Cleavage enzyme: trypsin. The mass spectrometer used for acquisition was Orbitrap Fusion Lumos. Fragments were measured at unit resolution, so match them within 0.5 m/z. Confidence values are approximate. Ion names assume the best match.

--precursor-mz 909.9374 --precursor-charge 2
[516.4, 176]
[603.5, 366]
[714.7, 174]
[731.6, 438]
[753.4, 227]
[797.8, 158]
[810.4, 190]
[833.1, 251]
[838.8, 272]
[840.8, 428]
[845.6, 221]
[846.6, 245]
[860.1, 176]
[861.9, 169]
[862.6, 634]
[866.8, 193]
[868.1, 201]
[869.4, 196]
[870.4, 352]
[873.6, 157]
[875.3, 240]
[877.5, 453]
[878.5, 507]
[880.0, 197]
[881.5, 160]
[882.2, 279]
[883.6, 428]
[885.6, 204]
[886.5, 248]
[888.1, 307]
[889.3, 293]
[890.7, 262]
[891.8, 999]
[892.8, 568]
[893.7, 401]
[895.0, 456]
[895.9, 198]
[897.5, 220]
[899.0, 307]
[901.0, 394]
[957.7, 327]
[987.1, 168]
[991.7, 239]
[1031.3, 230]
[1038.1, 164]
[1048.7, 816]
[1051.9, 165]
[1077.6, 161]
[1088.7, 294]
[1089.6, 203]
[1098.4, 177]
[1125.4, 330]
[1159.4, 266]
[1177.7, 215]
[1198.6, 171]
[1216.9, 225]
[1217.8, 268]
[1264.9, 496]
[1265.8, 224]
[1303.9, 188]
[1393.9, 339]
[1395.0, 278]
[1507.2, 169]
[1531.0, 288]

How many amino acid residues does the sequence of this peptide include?
16 residues.

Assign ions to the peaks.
[(516.4, "y(4)"), (603.5, "y(5) +S"), (731.6, "y(6) +Q"), (862.6, "y(7) +M"), (991.7, "y(8) +E"), (1048.7, "y(9) +G"), (1177.7, "y(10) +E"), (1264.9, "y(11) +S"), (1393.9, "y(12) +E"), (957.7, "b(9)"), (1088.7, "b(10) +M"), (1216.9, "b(11) +Q"), (1303.9, "b(12) +S"), (1531.0, "b(14) +NI"), (845.6, "y(7)-NH3"), (901.0, "precursor-H2O++"), (1089.6, "b(10) 13C"), (1265.8, "y(11) 13C"), (1395.0, "y(12) 13C")]

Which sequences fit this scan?
AQILESEGEMQSNINR
Confidence in the match: 99%

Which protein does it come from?
Band 7 domain-containing protein (SELMODRAFT_270221, D8QNF6), residues 213 to 228 (shared; other genes: 1).

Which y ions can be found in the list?
y4, y5, y6, y7, y8, y9, y10, y11 and y12.

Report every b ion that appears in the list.
b9, b10, b11, b12 and b14.

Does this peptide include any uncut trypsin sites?
None were missed.